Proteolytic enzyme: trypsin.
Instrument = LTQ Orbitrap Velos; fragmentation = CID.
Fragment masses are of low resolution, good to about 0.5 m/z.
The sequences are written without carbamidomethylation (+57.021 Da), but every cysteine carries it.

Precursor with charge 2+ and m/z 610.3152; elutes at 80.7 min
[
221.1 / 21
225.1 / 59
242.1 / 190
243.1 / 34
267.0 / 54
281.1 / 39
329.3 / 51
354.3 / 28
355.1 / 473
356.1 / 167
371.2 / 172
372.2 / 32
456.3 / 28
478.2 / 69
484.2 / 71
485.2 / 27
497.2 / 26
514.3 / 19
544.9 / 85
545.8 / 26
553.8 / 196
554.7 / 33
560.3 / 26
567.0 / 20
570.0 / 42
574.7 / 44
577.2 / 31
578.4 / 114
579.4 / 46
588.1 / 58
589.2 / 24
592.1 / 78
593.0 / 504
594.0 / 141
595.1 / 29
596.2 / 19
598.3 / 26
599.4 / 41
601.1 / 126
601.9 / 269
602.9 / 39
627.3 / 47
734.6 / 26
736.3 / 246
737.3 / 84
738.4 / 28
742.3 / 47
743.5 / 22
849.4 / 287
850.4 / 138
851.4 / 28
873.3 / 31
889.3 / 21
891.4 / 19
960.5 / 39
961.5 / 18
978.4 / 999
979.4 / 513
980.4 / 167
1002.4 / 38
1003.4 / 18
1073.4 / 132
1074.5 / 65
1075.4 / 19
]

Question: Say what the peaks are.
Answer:
- 978.4: y8
- 979.4: y8 13C
- 593.0: y5
- 849.4: y7
- 736.3: y6
- 553.8: y9++
- 242.1: b2
- 371.2: b3
- 594.0: y5 13C
- 850.4: y7 13C
- 1073.4: b9
- 601.1: precursor-H2O++
- 544.9: y9-H2O++
- 737.3: y6 13C
- 484.2: b4
- 478.2: y4
- 1074.5: b9 13C
- 225.1: b2-NH3
- 627.3: b5
- 742.3: b6
- 960.5: y8-H2O
- 1002.4: b8
- 372.2: b3 13C
- 456.3: a4
- 485.2: b4 13C
- 743.5: b6 13C
- 889.3: b7
- 1003.4: b8 13C

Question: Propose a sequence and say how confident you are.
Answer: IQELE[Methyl]DM[Oxidation]LAK
Reliability: 0.85
Other candidates: IQELED[Methyl]M[Oxidation]LAK [0.05]
The site of the modification is ambiguous.

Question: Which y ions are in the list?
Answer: y4, y5, y6, y7, y8 and y9.

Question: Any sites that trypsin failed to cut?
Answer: There are none.

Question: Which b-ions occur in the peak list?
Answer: b2, b3, b4, b5, b6, b7, b8 and b9.

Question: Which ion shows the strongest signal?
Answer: At m/z 978.4 the ion is y8, which denotes the last 8 residues (ELEDMLAK), charge 1+.